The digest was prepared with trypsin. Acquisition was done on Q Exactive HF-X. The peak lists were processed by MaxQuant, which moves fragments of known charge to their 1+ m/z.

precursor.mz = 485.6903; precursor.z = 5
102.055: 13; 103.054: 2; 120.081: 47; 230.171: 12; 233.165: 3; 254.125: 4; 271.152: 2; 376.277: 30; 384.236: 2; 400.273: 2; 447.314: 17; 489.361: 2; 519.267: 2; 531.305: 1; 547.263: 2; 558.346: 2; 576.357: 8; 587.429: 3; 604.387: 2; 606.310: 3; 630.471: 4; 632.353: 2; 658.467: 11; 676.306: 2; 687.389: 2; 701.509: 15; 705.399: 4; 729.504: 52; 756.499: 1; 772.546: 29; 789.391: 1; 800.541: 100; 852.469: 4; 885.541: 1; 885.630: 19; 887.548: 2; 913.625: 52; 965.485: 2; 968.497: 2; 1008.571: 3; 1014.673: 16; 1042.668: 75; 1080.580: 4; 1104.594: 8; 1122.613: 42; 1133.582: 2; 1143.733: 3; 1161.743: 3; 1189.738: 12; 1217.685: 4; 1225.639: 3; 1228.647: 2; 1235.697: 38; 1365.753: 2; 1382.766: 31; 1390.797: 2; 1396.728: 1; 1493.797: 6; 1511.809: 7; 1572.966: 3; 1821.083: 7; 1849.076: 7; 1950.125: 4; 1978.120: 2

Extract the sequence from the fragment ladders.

The neutral mass is 2423.415 Da for the 5+ precursor at m/z 485.6903.

The y series is read from the C-terminus and starts from water plus a proton (19.018):
y1 376.277: +357.259 = K(+229.16)
y2 447.314: +71.037 = A
y3 576.357: +129.043 = E
y4 705.399: +129.042 = E
y5 852.469: +147.070 = F
y6 1008.571: +156.102 = R
y7 1122.613: +114.042 = N
y8 1235.697: +113.084 = L/I
y9 1382.766: +147.069 = F
y10 1511.809: +129.043 = E
What remains between the final y ion and the whole peptide (MH+)? 912.61 = a stretch of undetermined residues

Series: b; read from: N-terminus; start: a proton (1.007):
b1 587.429: +586.422 = K(+229.16) with the terminal +229.16
b2 658.467: +71.038 = A
b3 729.504: +71.037 = A
b4 800.541: +71.037 = A
b5 913.625: +113.084 = L/I
b6 1042.668: +129.043 = E
b7 1189.738: +147.070 = F
b 1572.966: +383.228 = a stretch of undetermined residues
b 1849.076: +276.110 = possibly E + F
b 1978.120: +129.044 = E
Interval from the last b ion to the full peptide (MH+ less H2O): 428.29 = possibly A + K(+229.16)

Matched peptide: [TMT6plex]-K[TMT6plex]AAALEFLNRFEEAK[TMT6plex]. Calculated mass: 2423.415 Da. The masses do not tell L from I, so that choice is not read from the ladders.

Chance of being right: 99%
Fragment annotation: 376.277: y1 | 447.314: y2 | 576.357: y3 | 705.399: y4 | 852.469: y5 | 1008.571: y6 | 1122.613: y7 | 1235.697: y8 | 1382.766: y9 | 1511.809: y10 | 587.429: b1 | 658.467: b2 | 729.504: b3 | 800.541: b4 | 913.625: b5 | 1042.668: b6 | 1189.738: b7 | 1572.966: b10 | 1849.076: b12 | 1978.120: b13 | 558.346: y3-H2O | 687.389: y4-H2O | 1104.594: y7-H2O | 1217.685: y8-H2O | 1493.797: y10-H2O | 630.471: a2 | 701.509: a3 | 772.546: a4 | 885.630: a5 | 1014.673: a6 | 1161.743: a7 | 1821.083: a12 | 1950.125: a13 | 271.152: internal NR | 384.236: internal LNR | 531.305: internal FLNR | 547.263: internal NRFE | 102.055: immonium E | 120.081: immonium F | 230.171: tag ion